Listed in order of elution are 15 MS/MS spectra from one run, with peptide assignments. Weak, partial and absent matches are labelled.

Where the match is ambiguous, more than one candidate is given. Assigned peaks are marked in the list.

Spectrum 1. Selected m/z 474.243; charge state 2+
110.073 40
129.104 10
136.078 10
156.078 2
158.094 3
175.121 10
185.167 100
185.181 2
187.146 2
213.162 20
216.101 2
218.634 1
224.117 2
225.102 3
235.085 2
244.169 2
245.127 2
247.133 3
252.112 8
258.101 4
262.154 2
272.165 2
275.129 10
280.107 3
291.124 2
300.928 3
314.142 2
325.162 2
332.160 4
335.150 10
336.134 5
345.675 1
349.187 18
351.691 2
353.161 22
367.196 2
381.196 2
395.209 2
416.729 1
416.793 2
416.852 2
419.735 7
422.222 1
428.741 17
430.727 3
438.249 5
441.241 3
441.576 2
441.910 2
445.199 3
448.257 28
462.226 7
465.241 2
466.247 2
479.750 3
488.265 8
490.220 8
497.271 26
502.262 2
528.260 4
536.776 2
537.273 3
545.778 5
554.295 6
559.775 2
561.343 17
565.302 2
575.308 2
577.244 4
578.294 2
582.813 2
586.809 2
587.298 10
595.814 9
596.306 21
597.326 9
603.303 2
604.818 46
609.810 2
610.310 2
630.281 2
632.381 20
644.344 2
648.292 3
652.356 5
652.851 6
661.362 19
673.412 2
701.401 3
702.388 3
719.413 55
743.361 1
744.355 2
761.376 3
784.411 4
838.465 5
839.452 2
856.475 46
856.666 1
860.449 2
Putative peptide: not identified

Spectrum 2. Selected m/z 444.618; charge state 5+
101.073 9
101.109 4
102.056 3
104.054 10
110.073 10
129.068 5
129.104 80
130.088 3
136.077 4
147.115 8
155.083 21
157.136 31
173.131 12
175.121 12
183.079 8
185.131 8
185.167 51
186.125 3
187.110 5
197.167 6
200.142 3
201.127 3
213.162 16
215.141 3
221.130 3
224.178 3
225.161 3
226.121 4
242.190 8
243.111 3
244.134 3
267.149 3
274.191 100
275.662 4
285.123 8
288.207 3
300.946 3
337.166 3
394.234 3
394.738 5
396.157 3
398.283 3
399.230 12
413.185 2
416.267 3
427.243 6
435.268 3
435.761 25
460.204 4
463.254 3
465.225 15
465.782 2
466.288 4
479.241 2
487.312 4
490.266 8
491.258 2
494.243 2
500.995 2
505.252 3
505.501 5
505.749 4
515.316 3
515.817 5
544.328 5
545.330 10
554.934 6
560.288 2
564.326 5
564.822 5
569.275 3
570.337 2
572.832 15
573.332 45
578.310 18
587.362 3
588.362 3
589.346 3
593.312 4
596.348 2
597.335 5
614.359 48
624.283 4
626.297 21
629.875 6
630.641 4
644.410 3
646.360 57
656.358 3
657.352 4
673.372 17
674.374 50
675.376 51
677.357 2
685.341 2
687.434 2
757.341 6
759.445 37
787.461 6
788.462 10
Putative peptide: no confident match

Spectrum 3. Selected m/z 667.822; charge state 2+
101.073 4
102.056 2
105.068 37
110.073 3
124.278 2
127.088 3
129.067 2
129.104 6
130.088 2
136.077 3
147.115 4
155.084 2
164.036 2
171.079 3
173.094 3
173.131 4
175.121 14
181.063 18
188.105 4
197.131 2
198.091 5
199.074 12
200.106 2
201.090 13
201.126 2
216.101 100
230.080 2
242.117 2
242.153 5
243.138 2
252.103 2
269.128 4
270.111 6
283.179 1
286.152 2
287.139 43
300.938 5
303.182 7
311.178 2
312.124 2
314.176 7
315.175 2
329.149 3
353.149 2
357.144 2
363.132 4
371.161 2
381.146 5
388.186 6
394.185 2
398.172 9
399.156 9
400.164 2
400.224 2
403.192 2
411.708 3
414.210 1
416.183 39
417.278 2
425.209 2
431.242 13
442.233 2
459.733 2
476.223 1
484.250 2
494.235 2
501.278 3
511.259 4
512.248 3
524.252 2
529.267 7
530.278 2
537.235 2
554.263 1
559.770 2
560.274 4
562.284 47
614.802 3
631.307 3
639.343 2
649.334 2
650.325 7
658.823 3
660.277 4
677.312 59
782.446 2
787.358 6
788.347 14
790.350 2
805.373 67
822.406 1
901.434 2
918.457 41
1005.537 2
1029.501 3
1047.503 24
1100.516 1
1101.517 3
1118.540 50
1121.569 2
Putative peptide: none found

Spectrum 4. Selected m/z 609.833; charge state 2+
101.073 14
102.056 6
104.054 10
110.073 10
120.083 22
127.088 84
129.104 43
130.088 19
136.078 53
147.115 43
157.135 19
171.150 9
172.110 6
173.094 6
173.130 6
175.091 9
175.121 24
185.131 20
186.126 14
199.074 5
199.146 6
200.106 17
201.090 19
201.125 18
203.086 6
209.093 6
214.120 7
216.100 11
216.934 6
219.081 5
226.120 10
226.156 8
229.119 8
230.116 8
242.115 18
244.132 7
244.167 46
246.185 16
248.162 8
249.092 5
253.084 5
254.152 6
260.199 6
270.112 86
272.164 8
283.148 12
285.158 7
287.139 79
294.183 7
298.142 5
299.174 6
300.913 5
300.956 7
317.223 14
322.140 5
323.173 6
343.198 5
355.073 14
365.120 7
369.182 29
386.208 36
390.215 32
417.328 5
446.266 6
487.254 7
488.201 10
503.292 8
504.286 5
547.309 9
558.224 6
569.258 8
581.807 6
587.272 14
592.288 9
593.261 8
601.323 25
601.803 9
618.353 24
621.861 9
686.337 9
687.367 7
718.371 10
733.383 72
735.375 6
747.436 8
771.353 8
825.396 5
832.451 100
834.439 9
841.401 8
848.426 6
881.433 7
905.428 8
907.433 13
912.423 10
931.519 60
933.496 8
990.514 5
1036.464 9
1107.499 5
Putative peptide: unassigned

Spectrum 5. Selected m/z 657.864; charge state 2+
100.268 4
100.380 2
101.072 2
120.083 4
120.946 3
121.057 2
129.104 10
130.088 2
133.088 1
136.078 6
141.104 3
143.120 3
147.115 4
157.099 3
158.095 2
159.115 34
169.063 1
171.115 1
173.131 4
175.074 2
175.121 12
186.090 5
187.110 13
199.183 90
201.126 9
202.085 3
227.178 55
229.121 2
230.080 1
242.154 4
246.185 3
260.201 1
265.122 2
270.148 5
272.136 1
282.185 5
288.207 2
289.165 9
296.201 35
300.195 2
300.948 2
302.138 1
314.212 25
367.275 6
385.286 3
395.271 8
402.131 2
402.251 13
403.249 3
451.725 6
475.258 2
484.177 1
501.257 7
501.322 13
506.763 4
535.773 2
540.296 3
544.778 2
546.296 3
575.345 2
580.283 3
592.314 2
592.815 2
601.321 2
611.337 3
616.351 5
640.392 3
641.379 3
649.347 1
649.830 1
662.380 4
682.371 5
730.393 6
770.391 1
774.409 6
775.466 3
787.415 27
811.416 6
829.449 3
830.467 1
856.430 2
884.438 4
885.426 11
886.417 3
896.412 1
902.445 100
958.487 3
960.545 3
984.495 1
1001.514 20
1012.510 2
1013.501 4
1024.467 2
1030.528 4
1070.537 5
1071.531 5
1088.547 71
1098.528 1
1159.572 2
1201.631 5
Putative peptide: unidentified

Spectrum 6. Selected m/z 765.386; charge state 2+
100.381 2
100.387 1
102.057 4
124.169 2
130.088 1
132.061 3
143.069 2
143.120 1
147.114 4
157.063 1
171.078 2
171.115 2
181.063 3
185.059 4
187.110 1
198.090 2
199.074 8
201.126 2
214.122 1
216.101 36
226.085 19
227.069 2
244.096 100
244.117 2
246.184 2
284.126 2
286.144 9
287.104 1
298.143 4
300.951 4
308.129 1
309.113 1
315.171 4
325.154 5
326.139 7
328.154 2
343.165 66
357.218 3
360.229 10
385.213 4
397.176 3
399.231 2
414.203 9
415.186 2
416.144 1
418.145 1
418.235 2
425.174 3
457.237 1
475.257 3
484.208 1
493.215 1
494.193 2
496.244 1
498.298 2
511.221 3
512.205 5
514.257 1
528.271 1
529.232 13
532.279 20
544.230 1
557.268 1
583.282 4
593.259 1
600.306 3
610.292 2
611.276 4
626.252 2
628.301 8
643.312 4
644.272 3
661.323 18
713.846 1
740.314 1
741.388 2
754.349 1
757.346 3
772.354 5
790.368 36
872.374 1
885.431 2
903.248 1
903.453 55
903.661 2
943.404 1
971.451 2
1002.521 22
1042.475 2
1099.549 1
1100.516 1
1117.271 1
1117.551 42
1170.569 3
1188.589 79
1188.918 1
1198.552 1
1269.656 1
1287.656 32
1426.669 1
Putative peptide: none found

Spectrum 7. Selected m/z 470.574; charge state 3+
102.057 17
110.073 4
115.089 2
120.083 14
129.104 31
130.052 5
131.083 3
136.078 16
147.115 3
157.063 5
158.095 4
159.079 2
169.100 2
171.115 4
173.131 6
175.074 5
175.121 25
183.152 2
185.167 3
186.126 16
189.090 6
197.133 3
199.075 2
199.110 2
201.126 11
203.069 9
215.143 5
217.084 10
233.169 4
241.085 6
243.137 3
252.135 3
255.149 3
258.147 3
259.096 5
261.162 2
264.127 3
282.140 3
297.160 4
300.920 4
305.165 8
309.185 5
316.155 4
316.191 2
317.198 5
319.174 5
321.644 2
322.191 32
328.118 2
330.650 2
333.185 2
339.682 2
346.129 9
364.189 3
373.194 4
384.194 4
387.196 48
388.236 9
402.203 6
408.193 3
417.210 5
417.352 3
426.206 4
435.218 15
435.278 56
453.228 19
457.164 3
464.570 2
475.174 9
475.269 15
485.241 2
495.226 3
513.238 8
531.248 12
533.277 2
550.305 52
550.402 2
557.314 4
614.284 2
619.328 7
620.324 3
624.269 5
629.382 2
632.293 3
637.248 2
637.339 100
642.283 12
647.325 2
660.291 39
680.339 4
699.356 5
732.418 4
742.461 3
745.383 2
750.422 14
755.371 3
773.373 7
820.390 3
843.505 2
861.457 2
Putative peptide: no reliable match

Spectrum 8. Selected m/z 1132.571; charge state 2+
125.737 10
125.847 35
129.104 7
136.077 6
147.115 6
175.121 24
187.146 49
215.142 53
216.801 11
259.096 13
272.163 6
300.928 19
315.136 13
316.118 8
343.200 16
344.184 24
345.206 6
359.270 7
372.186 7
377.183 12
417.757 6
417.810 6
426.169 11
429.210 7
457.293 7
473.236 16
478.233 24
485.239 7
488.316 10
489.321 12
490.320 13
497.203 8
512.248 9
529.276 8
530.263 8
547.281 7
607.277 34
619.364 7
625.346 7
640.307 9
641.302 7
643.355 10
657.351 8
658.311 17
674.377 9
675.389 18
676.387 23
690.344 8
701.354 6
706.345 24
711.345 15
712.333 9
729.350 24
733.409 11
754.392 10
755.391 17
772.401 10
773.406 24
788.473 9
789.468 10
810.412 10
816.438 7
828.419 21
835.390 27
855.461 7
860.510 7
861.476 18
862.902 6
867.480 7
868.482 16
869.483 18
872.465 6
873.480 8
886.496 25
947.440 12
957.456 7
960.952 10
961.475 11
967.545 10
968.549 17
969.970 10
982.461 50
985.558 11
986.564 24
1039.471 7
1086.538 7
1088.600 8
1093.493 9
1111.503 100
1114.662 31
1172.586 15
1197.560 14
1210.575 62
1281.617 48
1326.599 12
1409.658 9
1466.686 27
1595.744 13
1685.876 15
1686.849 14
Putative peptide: no confident match

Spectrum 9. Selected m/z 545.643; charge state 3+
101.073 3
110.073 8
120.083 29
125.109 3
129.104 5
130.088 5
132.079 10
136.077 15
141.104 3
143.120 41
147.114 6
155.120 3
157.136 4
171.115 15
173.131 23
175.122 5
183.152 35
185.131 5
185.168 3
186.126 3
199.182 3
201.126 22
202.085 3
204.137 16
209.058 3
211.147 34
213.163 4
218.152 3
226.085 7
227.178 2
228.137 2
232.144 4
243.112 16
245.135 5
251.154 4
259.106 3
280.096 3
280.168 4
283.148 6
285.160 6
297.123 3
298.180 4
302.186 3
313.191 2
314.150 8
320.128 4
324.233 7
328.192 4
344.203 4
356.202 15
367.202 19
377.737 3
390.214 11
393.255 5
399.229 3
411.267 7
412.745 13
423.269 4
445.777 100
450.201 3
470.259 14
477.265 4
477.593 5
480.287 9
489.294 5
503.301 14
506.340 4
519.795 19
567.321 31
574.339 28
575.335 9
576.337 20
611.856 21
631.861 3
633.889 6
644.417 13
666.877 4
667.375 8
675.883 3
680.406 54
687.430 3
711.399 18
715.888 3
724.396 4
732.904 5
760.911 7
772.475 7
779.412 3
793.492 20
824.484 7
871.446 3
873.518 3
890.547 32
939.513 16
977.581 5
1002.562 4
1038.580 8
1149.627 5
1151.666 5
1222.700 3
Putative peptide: unassigned

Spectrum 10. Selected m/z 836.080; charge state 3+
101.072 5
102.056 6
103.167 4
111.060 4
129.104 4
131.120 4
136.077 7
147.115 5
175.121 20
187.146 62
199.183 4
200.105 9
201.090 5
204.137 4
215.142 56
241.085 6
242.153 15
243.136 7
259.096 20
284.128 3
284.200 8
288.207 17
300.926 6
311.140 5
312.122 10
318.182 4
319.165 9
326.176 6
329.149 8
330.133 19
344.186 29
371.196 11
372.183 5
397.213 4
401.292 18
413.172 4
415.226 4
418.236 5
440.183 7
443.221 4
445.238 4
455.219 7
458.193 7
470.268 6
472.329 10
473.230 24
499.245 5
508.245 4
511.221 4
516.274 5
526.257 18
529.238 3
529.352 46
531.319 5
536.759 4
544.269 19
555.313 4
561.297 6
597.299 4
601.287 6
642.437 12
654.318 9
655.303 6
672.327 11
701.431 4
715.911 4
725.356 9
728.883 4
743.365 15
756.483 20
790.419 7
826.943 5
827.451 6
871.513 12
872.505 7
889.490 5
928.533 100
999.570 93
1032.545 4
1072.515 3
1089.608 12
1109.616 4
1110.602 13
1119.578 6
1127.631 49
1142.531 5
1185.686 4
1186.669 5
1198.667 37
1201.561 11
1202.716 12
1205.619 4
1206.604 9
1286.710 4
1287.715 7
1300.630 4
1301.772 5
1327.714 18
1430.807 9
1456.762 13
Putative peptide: not identified

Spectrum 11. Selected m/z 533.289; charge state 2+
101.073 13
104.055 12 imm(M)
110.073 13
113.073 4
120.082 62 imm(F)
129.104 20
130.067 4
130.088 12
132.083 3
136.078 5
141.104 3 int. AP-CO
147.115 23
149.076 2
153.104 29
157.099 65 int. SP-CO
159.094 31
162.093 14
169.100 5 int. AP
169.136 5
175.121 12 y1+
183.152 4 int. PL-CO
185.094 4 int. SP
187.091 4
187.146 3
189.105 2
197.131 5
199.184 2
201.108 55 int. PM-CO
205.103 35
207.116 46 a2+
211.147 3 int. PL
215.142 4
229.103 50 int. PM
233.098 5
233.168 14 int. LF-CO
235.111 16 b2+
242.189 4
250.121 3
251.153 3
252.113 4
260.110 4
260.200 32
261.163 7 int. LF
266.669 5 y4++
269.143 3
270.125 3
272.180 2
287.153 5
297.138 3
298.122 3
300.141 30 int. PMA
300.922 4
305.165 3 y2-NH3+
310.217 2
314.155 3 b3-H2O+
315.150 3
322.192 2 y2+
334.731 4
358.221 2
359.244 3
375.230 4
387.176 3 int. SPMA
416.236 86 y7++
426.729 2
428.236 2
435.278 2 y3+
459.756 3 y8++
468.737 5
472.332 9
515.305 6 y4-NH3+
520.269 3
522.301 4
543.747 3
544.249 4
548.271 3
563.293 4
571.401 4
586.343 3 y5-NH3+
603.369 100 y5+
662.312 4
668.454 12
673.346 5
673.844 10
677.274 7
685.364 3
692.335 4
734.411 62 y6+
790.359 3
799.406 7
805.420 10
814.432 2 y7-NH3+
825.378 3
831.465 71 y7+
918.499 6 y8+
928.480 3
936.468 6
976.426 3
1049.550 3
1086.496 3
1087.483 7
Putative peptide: FSPMAPLFR
Certainty: near certain, 99%
Close rivals: none
Mods: none
Calculated monoisotopic mass: 1064.5477 Da
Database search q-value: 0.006

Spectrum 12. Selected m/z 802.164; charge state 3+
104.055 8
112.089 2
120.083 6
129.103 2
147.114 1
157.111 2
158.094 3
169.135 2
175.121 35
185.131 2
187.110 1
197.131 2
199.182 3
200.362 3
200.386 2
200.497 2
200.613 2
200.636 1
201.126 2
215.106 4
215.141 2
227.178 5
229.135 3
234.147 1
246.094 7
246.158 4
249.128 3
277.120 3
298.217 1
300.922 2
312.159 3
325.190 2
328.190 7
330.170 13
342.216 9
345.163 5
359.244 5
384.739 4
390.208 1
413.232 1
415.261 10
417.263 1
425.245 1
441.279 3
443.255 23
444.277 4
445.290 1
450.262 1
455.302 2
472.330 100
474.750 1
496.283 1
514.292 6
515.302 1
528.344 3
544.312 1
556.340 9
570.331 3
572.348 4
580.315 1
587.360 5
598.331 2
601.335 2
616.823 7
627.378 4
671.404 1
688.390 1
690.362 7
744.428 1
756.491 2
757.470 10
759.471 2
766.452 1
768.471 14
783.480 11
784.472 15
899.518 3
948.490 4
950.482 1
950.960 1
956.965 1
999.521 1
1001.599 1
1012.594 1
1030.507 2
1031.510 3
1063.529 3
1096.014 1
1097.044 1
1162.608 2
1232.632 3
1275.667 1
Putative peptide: unidentified

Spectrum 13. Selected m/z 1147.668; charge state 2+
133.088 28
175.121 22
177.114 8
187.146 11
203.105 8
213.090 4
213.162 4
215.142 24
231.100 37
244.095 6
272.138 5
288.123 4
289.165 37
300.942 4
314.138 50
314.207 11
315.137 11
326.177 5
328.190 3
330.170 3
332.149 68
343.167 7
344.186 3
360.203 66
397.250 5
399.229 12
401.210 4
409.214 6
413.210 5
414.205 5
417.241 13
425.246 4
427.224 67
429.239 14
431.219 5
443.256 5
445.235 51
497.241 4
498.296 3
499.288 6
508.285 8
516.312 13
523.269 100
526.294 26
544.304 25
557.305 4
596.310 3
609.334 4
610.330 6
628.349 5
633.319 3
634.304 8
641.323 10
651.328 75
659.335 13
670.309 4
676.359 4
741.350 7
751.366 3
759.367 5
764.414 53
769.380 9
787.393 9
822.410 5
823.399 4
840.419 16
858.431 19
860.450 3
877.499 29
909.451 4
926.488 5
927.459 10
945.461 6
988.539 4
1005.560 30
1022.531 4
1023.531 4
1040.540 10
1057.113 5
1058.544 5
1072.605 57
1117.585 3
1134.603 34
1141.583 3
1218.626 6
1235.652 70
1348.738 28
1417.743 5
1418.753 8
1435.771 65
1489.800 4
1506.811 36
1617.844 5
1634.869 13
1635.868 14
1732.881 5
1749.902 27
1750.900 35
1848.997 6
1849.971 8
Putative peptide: no confident match

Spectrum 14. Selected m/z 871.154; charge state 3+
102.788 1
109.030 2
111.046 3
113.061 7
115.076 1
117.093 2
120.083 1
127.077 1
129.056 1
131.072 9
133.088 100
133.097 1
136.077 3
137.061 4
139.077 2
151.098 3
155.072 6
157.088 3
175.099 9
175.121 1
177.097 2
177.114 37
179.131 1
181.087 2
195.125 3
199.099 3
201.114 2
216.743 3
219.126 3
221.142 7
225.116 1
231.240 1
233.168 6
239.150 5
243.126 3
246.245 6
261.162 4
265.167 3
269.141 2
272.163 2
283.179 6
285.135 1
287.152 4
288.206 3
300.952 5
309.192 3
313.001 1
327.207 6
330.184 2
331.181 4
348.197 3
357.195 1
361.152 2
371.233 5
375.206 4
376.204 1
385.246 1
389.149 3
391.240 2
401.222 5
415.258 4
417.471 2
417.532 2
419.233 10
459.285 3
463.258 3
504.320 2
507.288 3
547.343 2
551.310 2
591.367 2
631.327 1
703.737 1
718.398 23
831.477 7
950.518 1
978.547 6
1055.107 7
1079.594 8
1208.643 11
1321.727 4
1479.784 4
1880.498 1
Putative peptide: no reliable match

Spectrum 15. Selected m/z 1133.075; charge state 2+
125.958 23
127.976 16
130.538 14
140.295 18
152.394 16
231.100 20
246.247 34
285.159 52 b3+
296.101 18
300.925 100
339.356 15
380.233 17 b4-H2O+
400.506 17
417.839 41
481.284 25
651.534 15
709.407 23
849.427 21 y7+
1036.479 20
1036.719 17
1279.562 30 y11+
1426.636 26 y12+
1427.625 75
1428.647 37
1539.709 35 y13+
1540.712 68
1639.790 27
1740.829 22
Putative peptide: LNGIQTVIFDEADAMLTEER
Certainty: very likely, 90%
Close rivals: none
Mods: none
Calculated monoisotopic mass: 2264.0995 Da
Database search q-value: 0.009
Protein match: ATP-dependent RNA helicase YfmL (C122C_1501, A0ABM9V7G7)

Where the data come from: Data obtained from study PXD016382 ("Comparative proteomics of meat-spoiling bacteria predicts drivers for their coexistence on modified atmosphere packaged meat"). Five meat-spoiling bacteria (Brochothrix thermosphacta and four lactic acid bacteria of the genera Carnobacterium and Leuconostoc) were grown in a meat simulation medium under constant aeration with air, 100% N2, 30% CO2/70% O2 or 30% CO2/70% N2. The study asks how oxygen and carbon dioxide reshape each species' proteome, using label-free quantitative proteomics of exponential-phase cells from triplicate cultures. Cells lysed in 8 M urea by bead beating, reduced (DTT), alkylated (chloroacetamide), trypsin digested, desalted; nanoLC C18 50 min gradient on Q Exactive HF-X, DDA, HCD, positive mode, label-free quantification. Experimental condition: material: bacterial cells; medium: meat simulation medium; time: exponential growth phase. The digest was prepared with trypsin. The instrument in this experiment was Q Exactive HF-X; ions were fragmented by HCD.